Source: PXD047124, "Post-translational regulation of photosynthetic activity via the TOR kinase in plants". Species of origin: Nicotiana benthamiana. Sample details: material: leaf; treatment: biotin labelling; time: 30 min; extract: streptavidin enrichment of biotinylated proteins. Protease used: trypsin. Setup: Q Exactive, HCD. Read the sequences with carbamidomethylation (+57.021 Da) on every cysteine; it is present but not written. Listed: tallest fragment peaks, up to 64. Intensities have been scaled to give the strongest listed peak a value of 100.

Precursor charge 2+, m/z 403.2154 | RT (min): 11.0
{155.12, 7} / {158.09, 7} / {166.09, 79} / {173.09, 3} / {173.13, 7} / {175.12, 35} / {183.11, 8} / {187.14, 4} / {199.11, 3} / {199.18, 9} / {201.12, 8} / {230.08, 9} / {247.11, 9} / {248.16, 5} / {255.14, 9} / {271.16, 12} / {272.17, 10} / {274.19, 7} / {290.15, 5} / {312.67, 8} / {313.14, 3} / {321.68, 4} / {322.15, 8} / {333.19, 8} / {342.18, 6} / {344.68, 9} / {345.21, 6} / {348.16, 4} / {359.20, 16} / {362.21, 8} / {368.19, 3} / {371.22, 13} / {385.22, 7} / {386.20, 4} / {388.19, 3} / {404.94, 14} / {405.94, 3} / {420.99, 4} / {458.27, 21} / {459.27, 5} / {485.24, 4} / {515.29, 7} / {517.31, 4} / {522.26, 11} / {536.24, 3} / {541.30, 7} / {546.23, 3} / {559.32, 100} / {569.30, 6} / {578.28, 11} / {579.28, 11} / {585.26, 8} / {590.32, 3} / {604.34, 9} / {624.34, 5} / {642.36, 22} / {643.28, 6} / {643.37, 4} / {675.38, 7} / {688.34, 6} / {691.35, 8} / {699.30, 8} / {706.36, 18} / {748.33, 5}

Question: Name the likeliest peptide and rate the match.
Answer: VM(+15.99)TVSPR
Match confidence: very high

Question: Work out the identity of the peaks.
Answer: y1-NH3 (158.09), internal-TV-CO (173.13), y1 (175.12), b2-CH4SO (183.11), internal-TV (201.12), b2 (247.11), y2-NH3 (255.14), y5-H2O++ (271.16), y2 (272.17), y3-NH3 (342.18), y6-H2O++ (344.68), b3 (348.16), y3 (359.20), p-CH4SO++ (371.22), y4 (458.27), y5-H2O (541.30), y5 (559.32), y6-CH4SO (642.36), y6-H2O (688.34), y6 (706.36)

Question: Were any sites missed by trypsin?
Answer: No site was missed.

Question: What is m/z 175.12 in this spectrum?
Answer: mz=175.12; ion=y1; description=the last residue (R), charge 1+

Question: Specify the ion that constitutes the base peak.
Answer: m/z 559.32, ion y5, the last 5 residues (TVSPR), charge 1+.